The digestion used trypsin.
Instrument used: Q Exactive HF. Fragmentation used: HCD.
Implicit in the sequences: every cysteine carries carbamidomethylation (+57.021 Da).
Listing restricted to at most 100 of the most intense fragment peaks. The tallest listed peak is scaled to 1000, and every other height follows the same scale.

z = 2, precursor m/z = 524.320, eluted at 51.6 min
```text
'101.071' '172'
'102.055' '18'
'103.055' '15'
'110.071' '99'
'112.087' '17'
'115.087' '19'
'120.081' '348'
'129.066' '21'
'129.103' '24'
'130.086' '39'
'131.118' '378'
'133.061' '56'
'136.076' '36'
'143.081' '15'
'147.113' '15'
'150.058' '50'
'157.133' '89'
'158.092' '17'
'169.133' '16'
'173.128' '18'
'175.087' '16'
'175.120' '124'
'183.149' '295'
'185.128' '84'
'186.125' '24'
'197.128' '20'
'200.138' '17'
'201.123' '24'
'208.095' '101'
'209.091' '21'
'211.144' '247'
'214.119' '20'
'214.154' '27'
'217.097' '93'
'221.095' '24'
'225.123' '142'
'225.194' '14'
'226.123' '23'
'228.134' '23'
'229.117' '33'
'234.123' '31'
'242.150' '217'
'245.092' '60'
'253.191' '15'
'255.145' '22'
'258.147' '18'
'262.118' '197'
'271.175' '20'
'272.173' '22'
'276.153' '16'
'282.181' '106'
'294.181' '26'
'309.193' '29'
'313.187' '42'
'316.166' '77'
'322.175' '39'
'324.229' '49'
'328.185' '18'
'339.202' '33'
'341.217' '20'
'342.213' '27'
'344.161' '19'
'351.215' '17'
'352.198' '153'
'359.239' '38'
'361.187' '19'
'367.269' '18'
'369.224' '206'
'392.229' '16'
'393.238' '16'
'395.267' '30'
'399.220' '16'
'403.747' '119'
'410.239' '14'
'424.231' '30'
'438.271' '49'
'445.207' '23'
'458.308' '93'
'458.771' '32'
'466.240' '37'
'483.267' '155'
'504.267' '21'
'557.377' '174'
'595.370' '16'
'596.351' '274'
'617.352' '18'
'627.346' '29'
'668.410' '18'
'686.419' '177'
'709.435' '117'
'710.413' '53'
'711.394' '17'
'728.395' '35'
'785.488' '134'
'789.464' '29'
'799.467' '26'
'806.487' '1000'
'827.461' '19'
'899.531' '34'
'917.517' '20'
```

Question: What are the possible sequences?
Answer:
1. LQPLLNPPR (almost certain)

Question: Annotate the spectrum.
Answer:
y1 175.120
y2 272.173
y3 369.224
y4 483.267
y5 596.351
y6 709.435
y7 806.487
y7++ 403.747
b2 242.150
b3 339.202
y1-NH3 158.092
y2-NH3 255.145
y3-H2O 351.215
y3-NH3 352.198
y4-NH3 466.240
y7-NH3 789.464
y8-NH3 917.517
b2-NH3 225.123
b3-NH3 322.175
a2 214.154
int. PLL 324.229
int. LLN 341.217
int. PLLN 438.271
Imm-Q 101.071
Imm-R-NH3 112.087